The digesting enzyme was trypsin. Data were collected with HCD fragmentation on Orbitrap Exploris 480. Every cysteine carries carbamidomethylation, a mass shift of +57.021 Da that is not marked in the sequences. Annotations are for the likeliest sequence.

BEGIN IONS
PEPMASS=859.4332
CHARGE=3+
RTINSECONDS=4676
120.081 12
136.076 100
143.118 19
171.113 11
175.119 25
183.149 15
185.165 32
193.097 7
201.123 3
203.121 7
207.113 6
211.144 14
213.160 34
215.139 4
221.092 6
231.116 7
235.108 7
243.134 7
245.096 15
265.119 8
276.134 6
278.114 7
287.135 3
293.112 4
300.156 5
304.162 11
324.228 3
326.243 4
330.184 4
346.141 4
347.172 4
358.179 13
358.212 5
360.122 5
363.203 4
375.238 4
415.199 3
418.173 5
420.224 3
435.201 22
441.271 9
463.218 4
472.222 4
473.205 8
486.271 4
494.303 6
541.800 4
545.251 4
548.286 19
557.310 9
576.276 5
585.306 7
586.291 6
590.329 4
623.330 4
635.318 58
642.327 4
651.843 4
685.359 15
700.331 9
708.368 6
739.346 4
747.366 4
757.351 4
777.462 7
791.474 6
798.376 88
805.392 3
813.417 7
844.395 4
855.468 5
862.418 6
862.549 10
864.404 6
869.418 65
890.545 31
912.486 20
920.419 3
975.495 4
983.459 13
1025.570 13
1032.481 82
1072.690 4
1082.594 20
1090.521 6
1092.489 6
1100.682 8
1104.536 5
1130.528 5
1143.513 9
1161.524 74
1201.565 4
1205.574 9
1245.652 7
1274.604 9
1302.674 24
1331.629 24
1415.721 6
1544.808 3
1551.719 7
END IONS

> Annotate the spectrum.
136.076 immonium Y | 143.118 internal-IG-CO | 171.113 internal-IG | 175.119 y1 | 185.165 a2 | 193.097 internal-GY-CO | 201.123 internal-SI | 207.113 internal-YA-CO | 213.160 b2 | 215.139 internal-IE-CO | 221.092 internal-GY | 235.108 internal-YA | 243.134 internal-IE | 245.096 internal-PM[Oxidation] | 265.119 internal-EY-CO | 278.114 internal-GYG | 287.135 y2-NH3 | 293.112 internal-EY | 300.156 internal-GIE | 304.162 y2 | 326.243 b3 | 358.179 internal-PM[Oxidation]I | 360.122 internal-DPM[Oxidation] | 415.199 internal-PM[Oxidation]IG | 418.173 y3-NH3 | 435.201 y3 | 441.271 b4 | 463.218 internal-YGIE | 472.222 internal-PM[Oxidation]IGG | 473.205 internal-IDPM[Oxidation] | 548.286 y4 | 585.306 internal-PM[Oxidation]IGGL | 635.318 y5 | 685.359 b6 | 798.376 y6 | 855.468 b8 | 869.418 y7 | 912.486 b9 | 1025.570 b10 | 1032.481 y8 | 1082.594 b11 | 1143.513 y9-H2O | 1161.524 y9 | 1245.652 b12 | 1274.604 y10 | 1302.674 b13 | 1331.629 y11 | 1544.808 b15 | 1551.719 y13

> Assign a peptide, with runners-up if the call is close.
IVIDPM[Oxidation]IGGLGYGIEYAYSIMER
Match confidence: 99%

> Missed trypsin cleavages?
Zero.

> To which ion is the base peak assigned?
At m/z 136.076: immonium Y, corresponding to the immonium ion of tyrosine.